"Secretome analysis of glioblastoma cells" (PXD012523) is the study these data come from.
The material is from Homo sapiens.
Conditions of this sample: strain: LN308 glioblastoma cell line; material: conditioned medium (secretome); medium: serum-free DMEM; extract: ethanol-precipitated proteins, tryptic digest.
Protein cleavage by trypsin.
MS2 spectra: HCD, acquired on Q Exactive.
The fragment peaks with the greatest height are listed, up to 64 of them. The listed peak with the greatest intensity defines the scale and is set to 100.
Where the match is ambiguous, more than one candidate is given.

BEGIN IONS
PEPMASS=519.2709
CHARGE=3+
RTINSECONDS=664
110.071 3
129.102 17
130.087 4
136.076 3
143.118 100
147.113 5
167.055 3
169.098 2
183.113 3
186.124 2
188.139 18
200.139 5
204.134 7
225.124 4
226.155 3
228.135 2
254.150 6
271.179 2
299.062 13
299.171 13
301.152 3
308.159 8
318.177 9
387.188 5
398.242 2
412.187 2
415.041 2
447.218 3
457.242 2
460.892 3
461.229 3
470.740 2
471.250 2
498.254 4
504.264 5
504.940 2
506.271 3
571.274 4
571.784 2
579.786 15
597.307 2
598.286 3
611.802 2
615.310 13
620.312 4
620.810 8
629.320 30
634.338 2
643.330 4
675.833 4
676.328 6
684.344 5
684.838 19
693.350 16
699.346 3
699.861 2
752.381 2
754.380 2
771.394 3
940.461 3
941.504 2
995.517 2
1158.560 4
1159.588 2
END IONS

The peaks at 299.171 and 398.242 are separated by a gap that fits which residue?
The peaks are 99.071 apart, matching valine (V) with residue mass 99.068.

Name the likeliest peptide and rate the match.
{"(cam)-IQVYSRHPAENGK": 0.90}

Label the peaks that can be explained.
Imm-H 110.071
y1-H2O 129.102
y1-NH3 130.087
Imm-Y 136.076
a1 143.118
y1 147.113
internal PA 169.098
y2-H2O 186.124
internal QV-CO 200.139
y2 204.134
internal QV 228.135
a2 271.179
b2 299.171
y3-NH3 301.152
y6^2 308.159
y3 318.177
b3 398.242
y4 447.218
b7^2 471.250
y9^2 498.254
internal VYSR 506.271
y10-NH3^2 571.274
y10^2 579.786
y6-NH3 598.286
y6 615.310
y11-H2O^2 620.312
y11-NH3^2 620.810
y11^2 629.320
y12-H2O^2 684.344
y12-NH3^2 684.838
y12^2 693.350
b7 941.504
y10 1158.560

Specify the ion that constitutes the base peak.
m/z 143.118: a1, the first residue (I), charge 1+, minus CO.

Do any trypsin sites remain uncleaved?
Missed after R6; count 1.

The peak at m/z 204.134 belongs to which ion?
The signal at m/z 204.134 corresponds to y2, namely the last 2 residues (GK), charge 1+.